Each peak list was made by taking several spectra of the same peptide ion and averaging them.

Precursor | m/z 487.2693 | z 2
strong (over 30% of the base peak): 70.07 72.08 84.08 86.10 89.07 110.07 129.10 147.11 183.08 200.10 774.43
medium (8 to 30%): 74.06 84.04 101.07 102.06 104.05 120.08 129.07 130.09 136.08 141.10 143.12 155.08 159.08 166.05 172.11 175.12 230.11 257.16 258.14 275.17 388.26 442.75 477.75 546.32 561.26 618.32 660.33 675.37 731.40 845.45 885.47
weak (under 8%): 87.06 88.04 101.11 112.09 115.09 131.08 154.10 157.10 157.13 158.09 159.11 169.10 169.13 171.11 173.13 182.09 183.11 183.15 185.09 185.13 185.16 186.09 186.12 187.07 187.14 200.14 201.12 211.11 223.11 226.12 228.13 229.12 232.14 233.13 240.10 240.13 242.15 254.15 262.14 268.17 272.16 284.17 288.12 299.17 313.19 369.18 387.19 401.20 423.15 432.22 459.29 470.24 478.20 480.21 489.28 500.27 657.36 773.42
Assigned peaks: 147.11 (y1), 275.17 (y2), 388.26 (y3), 459.29 (y4), 546.32 (y5), 675.37 (y6), 774.43 (y7), 200.10 (b2), 299.17 (b3), 129.10 (y1-18), 130.09 (y1-17), 257.16 (y2-18), 258.14 (y2-17), 657.36 (y6-18), 885.47 (y8-17), 442.75 (y8-18(2+)), 182.09 (b2-18), 183.08 (b2-17), 172.11 (a2), 131.08 (int(SA-28)), 157.13 (int(AL-28)), 159.08 (int(SA)), 185.13 (int(AL)), 200.14 (int(QV-28)), 201.12 (int(VE-28)), 211.11 (int(VE-18)), 228.13 (int(QV)), 229.12 (int(VE)), 242.15 (int(LQ)), 254.15 (int(SAL-18)), 272.16 (int(SAL)), 288.12 (int(ESA)), 313.19 (int(ALQ)), 387.19 (int(VESA)), 401.20 (int(ESAL)), 72.08 (imm(V)), 84.04 (imm(E-18)), 84.08 (imm(K-17)), 86.10 (imm(L/I)), 101.07 (imm(Q)), 101.11 (imm(K)), 102.06 (imm(E))
Putative IDs:
- AQVESALQK	0.99
Modified residues: none | Formula: C41H72N12O15 | Calculated mass: 972.5240 Da | Matched intensity: 62% | Bond coverage: 7 of 8 | Source protein: Zinc/cadmium/lead-transporting P-type ATPase (zntA, P37617) | Residues: 98-106 | Protein's organism: Escherichia coli

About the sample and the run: The sample originates from Escherichia coli. Fragmentation type: HCD.